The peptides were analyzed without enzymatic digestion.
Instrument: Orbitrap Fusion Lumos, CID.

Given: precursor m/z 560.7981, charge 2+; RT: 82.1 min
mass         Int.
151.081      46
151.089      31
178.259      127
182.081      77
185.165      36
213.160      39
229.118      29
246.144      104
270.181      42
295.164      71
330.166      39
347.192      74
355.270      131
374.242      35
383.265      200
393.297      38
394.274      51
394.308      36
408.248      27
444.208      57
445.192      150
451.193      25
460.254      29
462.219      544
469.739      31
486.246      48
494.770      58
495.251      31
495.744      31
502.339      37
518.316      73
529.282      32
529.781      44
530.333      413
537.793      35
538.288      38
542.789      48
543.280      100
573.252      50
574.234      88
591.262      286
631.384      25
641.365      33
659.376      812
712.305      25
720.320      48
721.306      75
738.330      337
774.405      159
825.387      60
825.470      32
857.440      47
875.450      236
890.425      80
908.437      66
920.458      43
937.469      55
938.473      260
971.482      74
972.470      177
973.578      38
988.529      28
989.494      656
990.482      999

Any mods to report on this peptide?
The answer is no.

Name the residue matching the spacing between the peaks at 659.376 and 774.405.
The separation is 115.029, consistent with aspartate (D) at residue mass 115.027.

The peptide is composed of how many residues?
Residues: 10.

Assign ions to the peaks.
y(2) +NL 246.144 | y(3) +T 347.192 | y(4) +D 462.219 | y(5) +E 591.262 | y(6) +F 738.330 | y(8) +GL 908.437 | b(2) +LV 213.160 | b(3) +G 270.181 | b(4) +L 383.265 | b(5) +F 530.333 | b(6) +E 659.376 | b(7) +D 774.405 | b(8) +T 875.450 | b(9) +N 989.494 | y(2)-NH3 229.118 | y(3)-NH3 330.166 | y(4)-H2O 444.208 | y(4)-NH3 445.192 | y(5)-H2O 573.252 | y(5)-NH3 574.234 | y(6)-H2O 720.320 | y(6)-NH3 721.306 | y(8)-H2O 890.425 | y(9)-NH3 990.482 | b(6)-H2O 641.365 | b(8)-H2O 857.440 | b(9)-H2O 971.482 | b(9)-NH3 972.470 | a(2) 185.165 | a(4) 355.270 | a(5) 502.339 | a(6) 631.384

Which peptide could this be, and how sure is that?
LVGLFEDTNL
P(correct): 0.99

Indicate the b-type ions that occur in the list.
b2, b3, b4, b5, b6, b7, b8 and b9.

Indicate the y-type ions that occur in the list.
y2, y3, y4, y5, y6 and y8.